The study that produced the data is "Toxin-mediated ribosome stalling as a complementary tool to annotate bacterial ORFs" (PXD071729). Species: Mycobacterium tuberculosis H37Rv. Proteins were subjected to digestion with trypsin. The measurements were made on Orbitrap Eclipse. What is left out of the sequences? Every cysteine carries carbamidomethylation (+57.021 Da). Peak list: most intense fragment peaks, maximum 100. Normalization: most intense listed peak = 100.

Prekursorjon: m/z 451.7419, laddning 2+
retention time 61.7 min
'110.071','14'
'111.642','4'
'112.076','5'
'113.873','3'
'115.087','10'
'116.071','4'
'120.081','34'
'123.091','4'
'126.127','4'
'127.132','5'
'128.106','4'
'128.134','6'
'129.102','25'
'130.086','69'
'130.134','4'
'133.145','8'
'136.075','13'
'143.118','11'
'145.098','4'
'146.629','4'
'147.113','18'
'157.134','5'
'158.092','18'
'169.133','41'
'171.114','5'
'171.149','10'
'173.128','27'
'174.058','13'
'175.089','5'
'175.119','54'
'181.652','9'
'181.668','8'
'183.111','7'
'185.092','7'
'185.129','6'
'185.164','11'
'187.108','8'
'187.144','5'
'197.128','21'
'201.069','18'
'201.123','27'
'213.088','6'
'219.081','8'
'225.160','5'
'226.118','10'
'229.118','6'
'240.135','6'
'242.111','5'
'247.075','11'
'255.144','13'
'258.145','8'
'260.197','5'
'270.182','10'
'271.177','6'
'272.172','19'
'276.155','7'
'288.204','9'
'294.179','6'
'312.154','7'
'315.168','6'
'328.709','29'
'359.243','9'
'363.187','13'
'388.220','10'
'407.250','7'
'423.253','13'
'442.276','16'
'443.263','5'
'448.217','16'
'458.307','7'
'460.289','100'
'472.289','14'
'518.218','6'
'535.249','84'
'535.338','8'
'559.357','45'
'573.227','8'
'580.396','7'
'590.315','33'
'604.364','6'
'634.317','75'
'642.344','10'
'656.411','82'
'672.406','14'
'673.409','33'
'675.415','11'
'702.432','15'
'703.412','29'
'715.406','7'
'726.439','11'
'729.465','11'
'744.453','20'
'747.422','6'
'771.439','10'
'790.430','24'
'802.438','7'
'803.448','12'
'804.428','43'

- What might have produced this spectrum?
  MDPVTALR, very strong

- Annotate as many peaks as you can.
  460.289 y(4), 656.411 y(6), 175.119 y(1), 559.357 y(5), 328.709 y(6)²⁺, 158.092 y(1)-NH3, 442.276 y(4)-H2O, 247.075 b(2), 771.439 y(7), 359.243 y(3), 288.204 y(2), 219.081 a(2), 312.154 internal DPV, 271.177 y(2)-NH3, 443.263 y(4)-NH3

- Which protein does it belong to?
  Polymerase/histidinol phosphatase N-terminal domain-containing protein (Rv3856c, P96221), residues 1 to 8.

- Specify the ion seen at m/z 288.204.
  The ion y(2) accounts for m/z 288.204: the last 2 residues (LR), charge 1+.

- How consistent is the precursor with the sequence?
  Expected m/z 451.7418; deviation +0.1 ppm.